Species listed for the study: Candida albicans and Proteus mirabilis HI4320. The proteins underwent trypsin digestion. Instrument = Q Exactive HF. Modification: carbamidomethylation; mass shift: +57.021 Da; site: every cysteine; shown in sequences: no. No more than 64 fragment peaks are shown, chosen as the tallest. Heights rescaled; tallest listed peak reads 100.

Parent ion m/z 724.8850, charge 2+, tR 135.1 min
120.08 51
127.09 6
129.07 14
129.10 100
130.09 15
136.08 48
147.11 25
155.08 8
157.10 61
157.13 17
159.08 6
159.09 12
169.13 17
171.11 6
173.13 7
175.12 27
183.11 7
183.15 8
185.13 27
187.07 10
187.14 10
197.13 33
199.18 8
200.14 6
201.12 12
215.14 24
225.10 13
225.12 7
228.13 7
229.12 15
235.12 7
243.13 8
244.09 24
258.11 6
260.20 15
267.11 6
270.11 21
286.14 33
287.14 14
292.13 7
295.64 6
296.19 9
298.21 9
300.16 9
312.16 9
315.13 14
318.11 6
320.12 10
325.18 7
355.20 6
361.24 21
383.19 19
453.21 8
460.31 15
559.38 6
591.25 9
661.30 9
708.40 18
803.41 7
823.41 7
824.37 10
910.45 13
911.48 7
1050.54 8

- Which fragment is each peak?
  147.11 = y1 +K, 260.20 = y2 +L, 361.24 = y3 +T, 460.31 = y4 +V, 559.38 = y5 +V, 1050.54 = y10, 157.10 = b2 +GV, 286.14 = b3 +E, 130.09 = y1-NH3, 129.10 = a2, 320.12 = internal DGF, 120.08 = F immonium

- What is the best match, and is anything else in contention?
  {"GVEIGDGFDVVTLK": "99%"}

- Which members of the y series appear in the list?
  y1, y2, y3, y4, y5 and y10.

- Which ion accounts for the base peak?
  That peak, m/z 129.10, is a2: the first 2 residues (GV), charge 1+, minus CO.

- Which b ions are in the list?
  b2 and b3.

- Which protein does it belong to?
  Chorismate synthase (aroC, B4EZG9, Proteus mirabilis), residues 242 to 255.